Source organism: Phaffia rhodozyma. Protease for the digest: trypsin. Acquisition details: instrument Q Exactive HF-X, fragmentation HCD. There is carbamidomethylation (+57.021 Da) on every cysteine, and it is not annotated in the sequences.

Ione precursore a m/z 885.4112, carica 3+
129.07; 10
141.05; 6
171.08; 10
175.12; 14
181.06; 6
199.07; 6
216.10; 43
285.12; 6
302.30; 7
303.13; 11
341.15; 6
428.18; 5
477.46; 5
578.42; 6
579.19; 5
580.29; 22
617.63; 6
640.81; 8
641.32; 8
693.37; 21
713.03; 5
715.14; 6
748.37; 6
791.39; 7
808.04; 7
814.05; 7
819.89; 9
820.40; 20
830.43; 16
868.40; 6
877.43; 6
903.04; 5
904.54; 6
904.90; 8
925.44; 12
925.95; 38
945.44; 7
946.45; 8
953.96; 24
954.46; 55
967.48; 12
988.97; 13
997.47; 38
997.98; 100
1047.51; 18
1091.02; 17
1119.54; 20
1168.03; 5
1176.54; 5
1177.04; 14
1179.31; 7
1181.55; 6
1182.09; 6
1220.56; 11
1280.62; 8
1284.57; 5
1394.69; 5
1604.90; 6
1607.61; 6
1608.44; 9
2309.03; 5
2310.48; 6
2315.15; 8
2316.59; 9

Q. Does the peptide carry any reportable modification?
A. Reportable modification: yes; deamidation on N11.

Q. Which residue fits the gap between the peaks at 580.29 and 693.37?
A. The difference is 113.08, which corresponds to leucine or isoleucine (L/I), residue mass 113.08.

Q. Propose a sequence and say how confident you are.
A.
- TNSNGSVSGPN[+0.9840]GGMLGQQHHLGSFNR	probable

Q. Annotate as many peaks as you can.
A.
997.98 y_19^2
954.46 y_18^2
216.10 b_2
925.95 y_17^2
580.29 y_5
693.37 y_6
1119.54 y_22^2
1047.51 y_20^2
1091.02 y_21^2
830.43 y_7
1177.04 y_23^2 iso1
175.12 y_1
988.97 y_19-H2O^2
967.48 y_8
303.13 b_3
819.89 y_15^2
641.32 y_11^2 iso1
1280.62 y_11
640.81 y_11^2
945.44 y_18-H2O^2
791.39 y_14^2
868.40 y_16-H2O^2
199.07 b_2-NH3
877.43 y_16^2
285.12 b_3-H2O
1168.03 y_23-NH3^2
1176.54 y_23^2

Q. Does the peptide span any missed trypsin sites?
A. Missed sites: 0.

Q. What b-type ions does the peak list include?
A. b2 and b3.

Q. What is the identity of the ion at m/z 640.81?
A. The ion observed at m/z 640.81 is y_11^2. It represents the last 11 residues (GQQHHLGSFNR), charge 2+.

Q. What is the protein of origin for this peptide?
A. Eukaryotic translation initiation factor 2A (A0A0F7SQ93), residues 483 to 508.